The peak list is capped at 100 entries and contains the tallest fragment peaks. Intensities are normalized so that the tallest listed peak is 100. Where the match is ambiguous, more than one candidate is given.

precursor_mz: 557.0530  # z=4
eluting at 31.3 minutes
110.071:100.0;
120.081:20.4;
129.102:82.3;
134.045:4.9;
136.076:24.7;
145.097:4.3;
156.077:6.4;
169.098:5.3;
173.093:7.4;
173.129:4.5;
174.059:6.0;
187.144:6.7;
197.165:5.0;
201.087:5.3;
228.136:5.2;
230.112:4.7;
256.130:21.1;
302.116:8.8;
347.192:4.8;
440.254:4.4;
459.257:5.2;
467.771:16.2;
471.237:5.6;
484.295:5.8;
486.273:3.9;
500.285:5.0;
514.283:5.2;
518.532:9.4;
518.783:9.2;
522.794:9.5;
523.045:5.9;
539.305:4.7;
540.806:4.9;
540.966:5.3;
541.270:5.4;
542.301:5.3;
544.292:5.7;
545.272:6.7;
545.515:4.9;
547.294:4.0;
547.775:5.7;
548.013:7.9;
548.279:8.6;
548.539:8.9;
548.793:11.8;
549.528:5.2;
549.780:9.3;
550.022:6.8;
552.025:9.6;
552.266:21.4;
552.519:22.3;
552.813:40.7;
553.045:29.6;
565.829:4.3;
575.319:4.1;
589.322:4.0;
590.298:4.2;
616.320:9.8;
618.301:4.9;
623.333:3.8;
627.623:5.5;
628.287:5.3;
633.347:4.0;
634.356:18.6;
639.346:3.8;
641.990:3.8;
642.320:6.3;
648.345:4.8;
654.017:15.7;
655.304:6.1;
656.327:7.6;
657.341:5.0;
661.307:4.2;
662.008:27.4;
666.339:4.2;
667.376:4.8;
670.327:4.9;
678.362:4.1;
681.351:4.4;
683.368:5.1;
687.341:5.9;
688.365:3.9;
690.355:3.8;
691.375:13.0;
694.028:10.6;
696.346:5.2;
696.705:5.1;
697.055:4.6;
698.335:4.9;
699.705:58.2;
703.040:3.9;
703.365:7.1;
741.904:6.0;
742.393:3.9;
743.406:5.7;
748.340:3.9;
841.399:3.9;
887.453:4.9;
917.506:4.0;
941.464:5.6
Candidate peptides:
* KLTRDETNYGIPQRALRGH	fairly high, 90%
Mods: none; Share of listed intensity explained: 30%; Backbone bonds with an ion: 7 of 18; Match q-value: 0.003; From protein: Small ribosomal subunit protein RACK1 (RACK1, P63244); Protein positions: 44-62; Measured neutral mass: 2224.183 Da
Explained peaks:
156.077: y1
467.771: y8^2
634.356: y11^2
691.375: y12^2
741.904: y13^2
662.008: y17^3
699.705: y18^3
743.406: b6
917.506: y8-17
459.257: y8-17^2
941.464: b8-17
471.237: b8-17^2
110.071: imm. H
136.076: imm. Y

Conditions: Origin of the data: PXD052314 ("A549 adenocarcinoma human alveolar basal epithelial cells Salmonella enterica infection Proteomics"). Species in the dataset: Escherichia coli and Homo sapiens. Conditions of this sample: strain: A549; material: cells. Protease: none. Recorded with HCD fragmentation (instrument: Orbitrap Exploris 480).